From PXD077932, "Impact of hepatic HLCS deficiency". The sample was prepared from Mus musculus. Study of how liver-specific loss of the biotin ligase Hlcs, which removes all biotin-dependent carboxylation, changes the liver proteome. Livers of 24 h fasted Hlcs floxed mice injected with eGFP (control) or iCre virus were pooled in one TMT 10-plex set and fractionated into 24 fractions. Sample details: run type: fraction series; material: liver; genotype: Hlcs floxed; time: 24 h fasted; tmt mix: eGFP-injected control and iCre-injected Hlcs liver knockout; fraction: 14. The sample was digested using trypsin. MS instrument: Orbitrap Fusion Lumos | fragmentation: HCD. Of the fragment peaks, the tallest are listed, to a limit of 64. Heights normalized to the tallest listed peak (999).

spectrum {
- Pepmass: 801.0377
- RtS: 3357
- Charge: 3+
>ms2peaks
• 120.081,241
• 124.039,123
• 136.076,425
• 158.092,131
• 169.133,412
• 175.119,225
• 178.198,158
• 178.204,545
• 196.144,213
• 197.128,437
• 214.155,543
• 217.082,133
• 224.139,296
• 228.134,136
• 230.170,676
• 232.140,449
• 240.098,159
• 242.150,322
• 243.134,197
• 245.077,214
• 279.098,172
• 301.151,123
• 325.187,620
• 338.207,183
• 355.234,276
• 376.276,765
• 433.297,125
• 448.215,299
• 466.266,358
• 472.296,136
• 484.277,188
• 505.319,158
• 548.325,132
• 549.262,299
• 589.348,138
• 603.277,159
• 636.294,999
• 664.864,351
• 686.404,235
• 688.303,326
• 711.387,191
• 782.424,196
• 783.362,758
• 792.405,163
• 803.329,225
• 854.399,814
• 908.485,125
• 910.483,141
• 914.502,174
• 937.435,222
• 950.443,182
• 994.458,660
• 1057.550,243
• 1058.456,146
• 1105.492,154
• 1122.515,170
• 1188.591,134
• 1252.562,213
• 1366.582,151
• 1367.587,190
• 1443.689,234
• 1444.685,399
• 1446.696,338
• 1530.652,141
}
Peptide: QLIEPVQYDEQGM(ox)AFSTSEGR
Match confidence: very strong, 99%
Could also be: none close
Mods: oxidation on M13; Calculated mass: 2400.0904 Da; Mass error: +0.4 ppm; From protein: Small ribosomal subunit protein uS9m (Mrps9, Q9D7N3); Order not fixed by the main ion series: Q1-L2, P5-Q11, G12-M13, S18-E19
Identified fragments: 175.119 -> y1 | 232.140 -> y2 | 448.215 -> y4 | 549.262 -> y5 | 636.294 -> y6 | 783.362 -> y7 | 854.399 -> y8 | 1058.456 -> y10 | 242.150 -> b2 | 355.234 -> b3 | 484.277 -> b4 | 158.092 -> y1-NH3 | 937.435 -> y9-CH4SO | 994.458 -> y10-CH4SO | 1122.515 -> y11-CH4SO | 1366.582 -> y13-CH4SO | 224.139 -> b2-H2O | 338.207 -> b3-NH3 | 466.266 -> b4-H2O | 214.155 -> a2 | 325.187 -> int PVQ | 603.277 -> int PVQYD | 120.081 -> imm F | 136.076 -> imm Y | 1367.587 -> y13-CH4SO 13C